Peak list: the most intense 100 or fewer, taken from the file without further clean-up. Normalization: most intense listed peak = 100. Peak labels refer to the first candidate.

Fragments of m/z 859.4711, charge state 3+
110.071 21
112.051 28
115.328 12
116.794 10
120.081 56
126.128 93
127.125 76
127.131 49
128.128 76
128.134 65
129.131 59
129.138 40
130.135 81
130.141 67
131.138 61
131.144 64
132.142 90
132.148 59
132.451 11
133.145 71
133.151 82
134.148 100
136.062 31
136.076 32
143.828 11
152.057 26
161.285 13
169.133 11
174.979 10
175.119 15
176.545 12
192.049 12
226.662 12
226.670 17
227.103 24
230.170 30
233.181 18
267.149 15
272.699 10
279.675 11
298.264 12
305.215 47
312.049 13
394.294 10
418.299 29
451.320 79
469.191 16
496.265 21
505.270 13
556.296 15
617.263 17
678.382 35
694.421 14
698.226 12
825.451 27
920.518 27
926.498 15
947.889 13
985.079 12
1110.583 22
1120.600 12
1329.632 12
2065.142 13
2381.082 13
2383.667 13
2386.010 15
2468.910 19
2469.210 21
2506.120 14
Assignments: 451.32 = y(1) +K[+304.2071], 694.42 = y(3) +GW, 920.52 = y(5) +PE, 418.30 = b(1) +[+304.2071]-I, 678.38 = b(3) +ME, 825.45 = b(4) +F, 926.50 = b(5) +T, 1110.58 = b(7)-H2O, 120.08 = Imm-F, 305.22 = cleaved tag, 126.13 = reporter ion, 127.13 = reporter ion, 127.13 = reporter ion, 128.13 = reporter ion, 128.13 = reporter ion, 129.13 = reporter ion, 129.14 = reporter ion, 130.14 = reporter ion, 130.14 = reporter ion, 131.14 = reporter ion, 131.14 = reporter ion, 132.14 = reporter ion, 132.15 = reporter ion, 133.15 = reporter ion, 133.15 = reporter ion, 134.15 = reporter ion
Putative IDs:
#1 [+304.2071]-IMEFTTTLLNTSPEGWK[+304.2071], fairly confident
PTMs: a TMTpro tag on the N-terminus and a TMTpro tag on K17
Elemental formula: C105[13C]14H188N22[15N]4O34S
Calculated mass: 2575.3853 Da
Intensity explained: 69%
Bonds covered: 7 of 16
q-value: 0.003
From protein: DNA-dependent protein kinase catalytic subunit (PRKDC, P78527)
Taxon: Homo sapiens
Precursor neutral mass: 2575.391 Da
Stretches of unproven order: M2-E3, T6-S12, P13-E14, G15-W16

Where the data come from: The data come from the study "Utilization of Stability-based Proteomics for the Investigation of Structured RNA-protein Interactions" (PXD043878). Origin (species): Homo sapiens. Sample conditions: strain: LNCaP; material: nuclear lysate. Proteolysis: trypsin. Peptides were fragmented with HCD and the spectra were recorded on Orbitrap Exploris 480.